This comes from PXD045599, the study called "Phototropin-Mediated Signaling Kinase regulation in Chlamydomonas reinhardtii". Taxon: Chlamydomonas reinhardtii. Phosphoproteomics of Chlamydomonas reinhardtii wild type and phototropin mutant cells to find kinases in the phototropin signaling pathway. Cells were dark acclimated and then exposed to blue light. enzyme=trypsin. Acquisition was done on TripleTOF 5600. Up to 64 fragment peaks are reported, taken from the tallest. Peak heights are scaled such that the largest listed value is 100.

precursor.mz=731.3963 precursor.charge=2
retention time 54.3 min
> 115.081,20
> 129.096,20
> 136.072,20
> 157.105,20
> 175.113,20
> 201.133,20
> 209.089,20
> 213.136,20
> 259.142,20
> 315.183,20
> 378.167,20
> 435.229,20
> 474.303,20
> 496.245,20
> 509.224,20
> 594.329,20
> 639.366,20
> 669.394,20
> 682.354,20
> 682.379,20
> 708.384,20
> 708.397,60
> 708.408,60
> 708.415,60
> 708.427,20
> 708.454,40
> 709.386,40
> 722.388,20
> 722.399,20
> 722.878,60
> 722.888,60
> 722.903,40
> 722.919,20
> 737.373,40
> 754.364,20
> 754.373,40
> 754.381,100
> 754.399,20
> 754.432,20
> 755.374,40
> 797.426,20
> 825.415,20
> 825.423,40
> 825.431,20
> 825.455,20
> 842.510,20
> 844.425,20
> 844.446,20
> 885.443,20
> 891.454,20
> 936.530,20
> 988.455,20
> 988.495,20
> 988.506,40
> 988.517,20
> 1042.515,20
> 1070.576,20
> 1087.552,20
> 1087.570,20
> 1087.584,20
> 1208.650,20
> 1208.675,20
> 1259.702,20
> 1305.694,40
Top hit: RPASNLDAYVVTR
Certainty: high
Modifications: none
Chemical formula: C63H104N20O20
Precursor error: +3.1 ppm
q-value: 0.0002
Precursor neutral mass: 1460.778 Da
Ion assignments: 259.142 is y2-NH3 | 474.303 is y4 | 639.366 is b6 | 708.408 is y6 | 722.388 is parent-H2O++ | 722.878 is parent-NH3++ | 737.373 is b7-NH3 | 754.381 is b7 | 825.423 is b8 | 936.530 is y8 | 988.495 is b9 | 1087.552 is b10 | 1208.650 is y11 | 1305.694 is y12